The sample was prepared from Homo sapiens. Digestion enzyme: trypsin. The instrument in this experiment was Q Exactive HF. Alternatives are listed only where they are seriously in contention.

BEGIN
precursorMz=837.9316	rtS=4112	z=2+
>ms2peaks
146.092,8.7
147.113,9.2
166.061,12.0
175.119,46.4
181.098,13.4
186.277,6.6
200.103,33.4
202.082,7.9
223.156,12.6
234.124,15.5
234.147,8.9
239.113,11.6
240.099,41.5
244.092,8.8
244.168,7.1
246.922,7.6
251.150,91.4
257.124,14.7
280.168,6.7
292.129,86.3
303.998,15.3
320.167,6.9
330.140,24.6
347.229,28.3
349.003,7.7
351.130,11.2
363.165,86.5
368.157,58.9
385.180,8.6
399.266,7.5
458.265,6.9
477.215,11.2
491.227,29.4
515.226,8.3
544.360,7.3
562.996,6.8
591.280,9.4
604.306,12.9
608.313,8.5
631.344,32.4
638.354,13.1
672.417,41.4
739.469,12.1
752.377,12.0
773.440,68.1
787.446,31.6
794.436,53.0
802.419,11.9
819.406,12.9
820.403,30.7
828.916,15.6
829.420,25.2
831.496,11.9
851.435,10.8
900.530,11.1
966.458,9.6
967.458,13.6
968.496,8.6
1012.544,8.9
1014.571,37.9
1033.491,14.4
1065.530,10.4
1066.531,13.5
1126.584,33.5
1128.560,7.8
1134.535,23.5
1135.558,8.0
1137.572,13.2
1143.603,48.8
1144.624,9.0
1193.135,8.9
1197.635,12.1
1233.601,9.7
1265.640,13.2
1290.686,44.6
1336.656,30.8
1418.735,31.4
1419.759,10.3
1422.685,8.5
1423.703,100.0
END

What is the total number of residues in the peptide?
Its length is 13 residues.

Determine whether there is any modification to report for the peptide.
No reportable modification.

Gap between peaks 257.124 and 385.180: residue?
Observed 128.056, residue mass 128.059, matched to glutamine (Q).

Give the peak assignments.
147.113 y1 +K
544.360 y4 +QLR
672.417 y5 +Q
787.446 y6 +D
900.530 y7 +L
1014.571 y8 +N
1143.603 y9 +E
1290.686 y10 +F
1418.735 y11 +Q
257.124 b2 +QQ
385.180 b3 +Q
399.266 y3-NH3
1126.584 y9-NH3
239.113 b2-H2O
240.099 b2-NH3
368.157 b3-NH3
515.226 b4-NH3
828.916 parent-H2O^2
829.420 parent-NH3^2

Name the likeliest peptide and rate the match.
QQQFENLDQQLRK, probability 0.99

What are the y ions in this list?
y1, y4, y5, y6, y7, y8, y9, y10 and y11.

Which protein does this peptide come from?
Sorting nexin-2 (SNX2, O60749), residues 310 to 322.

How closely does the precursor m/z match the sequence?
From the calculated m/z, 837.9315, an error of +0.1 ppm follows.